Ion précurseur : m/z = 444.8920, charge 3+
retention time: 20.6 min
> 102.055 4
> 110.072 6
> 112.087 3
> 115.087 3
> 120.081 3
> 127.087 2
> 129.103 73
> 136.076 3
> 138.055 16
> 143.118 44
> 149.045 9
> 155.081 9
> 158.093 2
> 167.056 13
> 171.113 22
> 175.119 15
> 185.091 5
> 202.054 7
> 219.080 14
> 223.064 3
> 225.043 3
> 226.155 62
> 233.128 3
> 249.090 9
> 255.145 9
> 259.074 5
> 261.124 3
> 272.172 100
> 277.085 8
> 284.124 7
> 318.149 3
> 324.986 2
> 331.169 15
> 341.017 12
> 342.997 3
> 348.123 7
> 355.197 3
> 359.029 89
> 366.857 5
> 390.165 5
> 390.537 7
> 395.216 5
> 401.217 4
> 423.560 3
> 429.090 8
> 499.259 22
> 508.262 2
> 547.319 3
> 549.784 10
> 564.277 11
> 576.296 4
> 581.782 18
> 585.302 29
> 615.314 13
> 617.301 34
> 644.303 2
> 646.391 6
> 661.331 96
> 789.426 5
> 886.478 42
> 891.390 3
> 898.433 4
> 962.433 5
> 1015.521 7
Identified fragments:
- y2, 272.172
- y5, 661.331
- int(PK), 226.155
- a2, 143.118
- y7, 886.478
- y10(2+), 617.301
- y10-64(2+), 585.302
- b2, 171.113
- y8-18(2+), 499.259
- y9(2+), 581.782
- y1, 175.119
- y5(2+), 331.169
- int(AM(+15.99)), 219.080
- int(PKPYE), 615.314
- y4, 564.277
- y9-64(2+), 549.784
- int(M(+15.99)E-28), 249.090
- y2-17, 255.145
- int(M(+15.99)E), 277.085
- y8, 1015.521
- int(AM(+15.99)E), 348.123
- y6(2+), 395.216
- int(M(+15.99)E-18), 259.074
- int(PYE), 390.165
- y6, 789.426
- imm E, 102.055
- y3, 401.217
- imm Y, 136.076
- int(PY-28), 233.128
- int(EPK), 355.197
- b3, 318.149
- imm R-17, 112.087
- p-64(3+), 423.560
- int(PY), 261.124
- y5-17, 644.303
- y1-17, 158.093
- y8(2+), 508.262
Proposed peptide: VAM(+15.99)EPKPYEPR
Conf.: 0.99
Other contenders: none close
PTMs: oxidation on M3; Formula: C59H93N15O18S; Monoisotopic mass: 1331.6544 Da; Protein: Xylose isomerase (Moth_2026, Q2RGW7); Species: Moorella thermoacetica; Precursor neutral mass: 1331.654 Da; Order taken from the database: none

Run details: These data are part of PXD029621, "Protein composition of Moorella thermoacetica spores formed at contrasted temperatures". Biological source: Moorella thermoacetica ATCC 39073. The sample: strain: ATCC 39073; material: spores; treatment: sporulation at 55 °C; medium: meat liver agar; extract: total spore protein extract. Peptides were generated by digestion with trypsin. Instrument used: Exactive Plus. Fragmentation used: HCD.